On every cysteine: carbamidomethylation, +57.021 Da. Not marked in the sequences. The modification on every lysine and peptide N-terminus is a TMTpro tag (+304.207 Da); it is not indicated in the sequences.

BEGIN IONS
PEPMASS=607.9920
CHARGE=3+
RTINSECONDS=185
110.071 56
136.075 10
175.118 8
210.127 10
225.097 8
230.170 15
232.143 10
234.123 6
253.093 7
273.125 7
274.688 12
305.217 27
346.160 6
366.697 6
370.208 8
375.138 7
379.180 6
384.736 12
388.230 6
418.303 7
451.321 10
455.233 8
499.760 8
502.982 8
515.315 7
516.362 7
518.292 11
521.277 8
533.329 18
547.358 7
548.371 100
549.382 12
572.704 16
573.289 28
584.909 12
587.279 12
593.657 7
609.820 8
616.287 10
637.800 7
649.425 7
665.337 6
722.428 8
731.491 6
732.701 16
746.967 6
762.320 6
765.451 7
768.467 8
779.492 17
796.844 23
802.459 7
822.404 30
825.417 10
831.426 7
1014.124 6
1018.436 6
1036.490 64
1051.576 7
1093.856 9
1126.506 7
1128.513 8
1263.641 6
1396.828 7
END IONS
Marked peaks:
| m/z | ion |
|---|---|
| 451.32 | y1 |
| 548.37 | y2 |
| 274.69 | y2(2+) |
| 649.43 | y3 |
| 418.30 | b1 |
| 533.33 | b2 |
| 822.40 | b4 |
| 1036.49 | b6 |
| 587.28 | b7(2+) |
| 637.80 | b8(2+) |
| 768.47 | y4-H2O |
| 384.74 | y4-H2O(2+) |
| 515.32 | b2-H2O |
| 225.10 | int. DH-CO |
| 253.09 | int. DH |
| 110.07 | imm(H) |
| 305.22 | whole tag |
Ranked matches:
1. LN[+0.9840]ECVDHTPK (confidence 99%)
Formula: C66[13C]14H130N16[15N]4O25S | Calculated monoisotopic mass: 1820.9588 Da | Protein: Glutathione S-transferase omega-1 (GSTO1, P78417)

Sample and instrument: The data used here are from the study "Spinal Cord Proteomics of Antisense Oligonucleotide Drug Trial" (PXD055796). Sample origin: Homo sapiens. Recorded for this sample: run type: fraction series; material: spinal cord tissue; extract: high-pH reversed-phase peptide fraction; fraction: 58. The peptides result from digestion with trypsin. Data were collected with HCD fragmentation on Orbitrap Astral.